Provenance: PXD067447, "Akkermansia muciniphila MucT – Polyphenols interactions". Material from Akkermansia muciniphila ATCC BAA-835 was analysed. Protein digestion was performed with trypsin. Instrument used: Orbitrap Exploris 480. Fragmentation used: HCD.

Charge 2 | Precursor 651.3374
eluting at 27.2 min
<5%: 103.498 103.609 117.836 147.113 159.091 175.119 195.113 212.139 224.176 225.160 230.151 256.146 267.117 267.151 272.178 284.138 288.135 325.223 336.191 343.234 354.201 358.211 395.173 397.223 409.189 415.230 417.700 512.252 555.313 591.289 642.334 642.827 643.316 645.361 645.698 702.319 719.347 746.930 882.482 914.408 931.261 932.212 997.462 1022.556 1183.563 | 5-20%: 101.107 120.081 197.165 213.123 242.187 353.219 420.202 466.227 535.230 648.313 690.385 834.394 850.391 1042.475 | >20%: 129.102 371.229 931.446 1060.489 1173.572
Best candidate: KLEPWIDNMR
Match confidence: almost certain
Formula: C58H92N16O16S
Theoretical neutral mass: 1300.6598 Da
Mass error: +0.3 ppm
Explained intensity: 66%
Bonds covered: 8 of 9
From protein: Thioredoxin domain (Amuc_1841, B2UN47)
Position in protein: 298-307
Species: Akkermansia muciniphila
Observed mass: 1300.660 Da
Residues whose order the peaks leave open: N8-M9
Matched peaks: y7 (931.446); y8 (1060.489); b3 (371.229); y9 (1173.572); b3-18 (353.219); y3 (420.202); y4 (535.230); y5 (648.313); y7^2 (466.227); y6 (834.394); y8-18 (1042.475); b2 (242.187); a1 (101.107); b2-18 (224.176); b3-17 (354.201); y1 (175.119); int PW (284.138); precursor-17^2 (642.827); imm(W) (159.091); precursor-18^2 (642.334); b2-17 (225.160); a3 (343.234); y6-17^2 (409.189); int PW-28 (256.146); int PWID (512.252); int PWI (397.223); y6^2 (417.700)